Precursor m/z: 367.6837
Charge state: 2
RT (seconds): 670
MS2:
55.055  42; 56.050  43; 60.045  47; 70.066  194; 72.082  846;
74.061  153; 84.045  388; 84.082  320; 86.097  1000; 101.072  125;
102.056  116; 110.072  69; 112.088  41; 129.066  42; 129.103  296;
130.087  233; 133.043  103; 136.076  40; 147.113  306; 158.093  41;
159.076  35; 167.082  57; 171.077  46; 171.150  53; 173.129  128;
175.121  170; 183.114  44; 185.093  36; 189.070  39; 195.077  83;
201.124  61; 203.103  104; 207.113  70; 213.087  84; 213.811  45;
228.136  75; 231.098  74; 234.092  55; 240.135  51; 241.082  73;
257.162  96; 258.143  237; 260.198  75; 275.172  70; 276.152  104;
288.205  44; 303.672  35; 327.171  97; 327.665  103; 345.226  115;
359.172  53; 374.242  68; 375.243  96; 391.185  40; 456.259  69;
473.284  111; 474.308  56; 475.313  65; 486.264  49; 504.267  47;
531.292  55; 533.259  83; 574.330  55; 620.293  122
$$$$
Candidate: TC[Carbamidomethyl]AGGLR
Conf.: weak, 50%
Not ruled out: TC[Carbamidomethyl]AGGIR (weak, 50%)
Observed mass: 733.353 Da
Fragment assignments (top candidate):
y1+ 175.121
y2+ 288.205
y3+ 345.226
y5+ 473.284
y1-NH3+ 158.093
y5-NH3+ 456.259
a1+ 74.061
a2+ 234.092
precursor-NH3++ 359.172
int GGL 228.136
immonium L/I 86.097
immonium R-NH3 112.088
immonium C(cam) 133.043

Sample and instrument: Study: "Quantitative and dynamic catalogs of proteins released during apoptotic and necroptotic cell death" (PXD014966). The analysed material came from Homo sapiens. Conditions of this sample: time: 3 h; method: label-free. The peptides result from digestion with trypsin. The experiment used HCD for fragmentation.